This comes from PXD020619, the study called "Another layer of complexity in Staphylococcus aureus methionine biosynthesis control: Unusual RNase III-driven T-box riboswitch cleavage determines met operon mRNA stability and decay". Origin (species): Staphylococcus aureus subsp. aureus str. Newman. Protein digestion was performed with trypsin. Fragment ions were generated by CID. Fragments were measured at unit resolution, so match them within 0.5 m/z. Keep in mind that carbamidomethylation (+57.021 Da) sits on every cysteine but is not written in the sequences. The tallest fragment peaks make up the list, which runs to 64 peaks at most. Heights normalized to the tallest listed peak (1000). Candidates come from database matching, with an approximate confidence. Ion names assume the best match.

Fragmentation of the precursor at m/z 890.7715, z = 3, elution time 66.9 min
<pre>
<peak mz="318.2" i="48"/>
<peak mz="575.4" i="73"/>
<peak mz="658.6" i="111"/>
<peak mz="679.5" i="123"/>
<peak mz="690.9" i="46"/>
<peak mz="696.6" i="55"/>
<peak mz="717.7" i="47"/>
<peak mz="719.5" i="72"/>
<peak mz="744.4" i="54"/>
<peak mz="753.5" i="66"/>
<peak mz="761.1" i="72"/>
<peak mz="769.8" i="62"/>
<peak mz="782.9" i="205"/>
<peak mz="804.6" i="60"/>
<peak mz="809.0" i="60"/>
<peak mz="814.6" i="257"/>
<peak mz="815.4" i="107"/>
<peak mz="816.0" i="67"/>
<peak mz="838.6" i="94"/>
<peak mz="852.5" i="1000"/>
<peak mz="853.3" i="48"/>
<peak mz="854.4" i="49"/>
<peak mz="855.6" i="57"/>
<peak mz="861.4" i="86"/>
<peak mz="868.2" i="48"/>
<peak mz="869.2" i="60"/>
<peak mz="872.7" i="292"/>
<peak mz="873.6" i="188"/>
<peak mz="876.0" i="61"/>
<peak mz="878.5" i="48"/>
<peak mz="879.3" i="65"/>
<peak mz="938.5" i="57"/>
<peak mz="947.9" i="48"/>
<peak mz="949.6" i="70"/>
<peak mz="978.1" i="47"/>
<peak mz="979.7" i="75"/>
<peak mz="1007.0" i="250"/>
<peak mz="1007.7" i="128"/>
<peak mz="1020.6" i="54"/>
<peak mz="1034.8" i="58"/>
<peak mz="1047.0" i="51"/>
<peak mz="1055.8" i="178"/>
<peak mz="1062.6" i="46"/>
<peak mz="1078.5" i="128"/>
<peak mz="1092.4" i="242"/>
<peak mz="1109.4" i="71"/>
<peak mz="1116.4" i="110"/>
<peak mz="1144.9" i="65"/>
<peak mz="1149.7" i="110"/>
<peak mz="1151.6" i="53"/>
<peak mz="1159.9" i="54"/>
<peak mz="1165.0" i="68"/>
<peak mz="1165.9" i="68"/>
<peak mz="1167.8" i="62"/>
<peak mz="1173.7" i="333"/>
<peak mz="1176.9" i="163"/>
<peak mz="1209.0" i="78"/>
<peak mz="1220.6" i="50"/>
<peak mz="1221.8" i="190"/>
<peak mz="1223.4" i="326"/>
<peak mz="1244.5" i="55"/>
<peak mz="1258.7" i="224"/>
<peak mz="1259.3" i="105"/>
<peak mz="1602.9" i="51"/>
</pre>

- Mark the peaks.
  y6+ 658.6 | y16++ 979.7 | y20++ 1221.8 | y21+++ 852.5 | b7+ 879.3 | b12++ 744.4 | b15++ 949.6 | b16++ 1007.0 | b18++ 1092.4 | b19++ 1173.7 | b20++ 1223.4 | b21++ 1258.7 | b7-H2O+ 861.4 | b14-H2O++ 876.0

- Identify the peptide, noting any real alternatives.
  * DIPEEER(+10)EQLHTDR(+10)EDGIYVAK(+8)	0.99

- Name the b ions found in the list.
  b7, b12, b15, b16, b18, b19, b20 and b21.

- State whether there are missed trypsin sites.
  The peptide contains none.

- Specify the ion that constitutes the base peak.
  The ion at m/z 852.5 is y21+++, corresponding to the last 21 residues (IPEEEREQLHTDREDGIYVAK), charge 3+.